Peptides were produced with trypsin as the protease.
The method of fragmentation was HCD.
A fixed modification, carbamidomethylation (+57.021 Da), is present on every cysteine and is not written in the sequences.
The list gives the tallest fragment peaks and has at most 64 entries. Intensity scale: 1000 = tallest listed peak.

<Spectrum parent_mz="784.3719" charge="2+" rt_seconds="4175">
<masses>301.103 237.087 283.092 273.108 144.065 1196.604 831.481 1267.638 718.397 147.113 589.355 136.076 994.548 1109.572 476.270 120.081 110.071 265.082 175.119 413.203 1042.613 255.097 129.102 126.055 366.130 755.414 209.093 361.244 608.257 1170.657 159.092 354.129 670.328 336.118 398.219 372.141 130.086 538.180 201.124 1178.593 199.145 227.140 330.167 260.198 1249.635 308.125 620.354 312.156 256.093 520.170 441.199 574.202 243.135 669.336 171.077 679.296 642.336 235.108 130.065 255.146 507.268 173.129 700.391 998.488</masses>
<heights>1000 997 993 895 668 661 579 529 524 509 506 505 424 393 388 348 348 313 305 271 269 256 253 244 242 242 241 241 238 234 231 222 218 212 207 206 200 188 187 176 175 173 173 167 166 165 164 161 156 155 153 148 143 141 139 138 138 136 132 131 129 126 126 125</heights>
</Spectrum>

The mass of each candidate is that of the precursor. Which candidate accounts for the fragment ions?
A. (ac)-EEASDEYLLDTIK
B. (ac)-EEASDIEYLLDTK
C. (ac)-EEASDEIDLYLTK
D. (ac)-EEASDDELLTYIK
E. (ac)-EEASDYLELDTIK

Best fit: E
Match counts for b and y ions: 12 for A, 10 for B, 9 for C, 9 for D and 14 for E.

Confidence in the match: 99%
Marked peaks: 129.102 = y(1)-H2O, 130.086 = y(1)-NH3, 136.076 = imm Y, 144.065 = a(1), 147.113 = y(1), 243.135 = internal LE, 260.198 = y(2), 273.108 = a(2), 283.092 = b(2)-H2O, 301.103 = b(2), 312.156 = internal LDT-H2O, 330.167 = internal LDT, 354.129 = b(3)-H2O, 361.244 = y(3), 366.130 = internal SDY, 372.141 = b(3), 476.270 = y(4), 574.202 = b(5), 589.355 = y(5), 700.391 = y(6)-H2O, 718.397 = y(6), 831.481 = y(7), 994.548 = y(8), 1109.572 = y(9), 1178.593 = y(10)-H2O, 1196.604 = y(10), 1249.635 = y(11)-H2O, 1267.638 = y(11)